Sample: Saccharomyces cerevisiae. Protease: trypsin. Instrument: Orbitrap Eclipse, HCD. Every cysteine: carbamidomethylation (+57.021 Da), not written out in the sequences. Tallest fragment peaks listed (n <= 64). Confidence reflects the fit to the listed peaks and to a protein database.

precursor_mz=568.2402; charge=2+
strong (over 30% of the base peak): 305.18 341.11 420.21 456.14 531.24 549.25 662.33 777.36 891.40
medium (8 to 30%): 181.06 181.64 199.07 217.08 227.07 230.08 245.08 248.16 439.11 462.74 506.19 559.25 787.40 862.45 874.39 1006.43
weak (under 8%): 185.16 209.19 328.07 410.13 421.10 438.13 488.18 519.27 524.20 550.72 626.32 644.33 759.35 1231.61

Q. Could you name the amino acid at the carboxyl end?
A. K (lysine).

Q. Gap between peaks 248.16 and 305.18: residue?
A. The two peaks differ by 57.02; this matches glycine (G), residue mass 57.02.

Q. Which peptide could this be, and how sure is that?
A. EDNDLEDGTK
Reliability: 0.99

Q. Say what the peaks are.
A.
549.25: y5+
662.33: y6+
456.14: b4-H2O+
305.18: y3+
420.21: y4+
777.36: y7+
891.40: y8+
531.24: y5-H2O+
341.11: b3-H2O+
227.07: b2-H2O+
1006.43: y9+
245.08: b2+
230.08: int. DN
217.08: a2+
248.16: y2+
644.33: y6-H2O+
759.35: y7-H2O+

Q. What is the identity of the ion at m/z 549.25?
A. The ion y5+ accounts for m/z 549.25: the last 5 residues (EDGTK), charge 1+.

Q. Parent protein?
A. Valine amino-acid permease (BAP3, P41815), residues 69 to 78.

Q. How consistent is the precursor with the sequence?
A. With a calculated m/z of 568.2411, the error comes to -1.6 ppm.

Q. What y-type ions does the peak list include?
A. y2, y3, y4, y5, y6, y7, y8 and y9.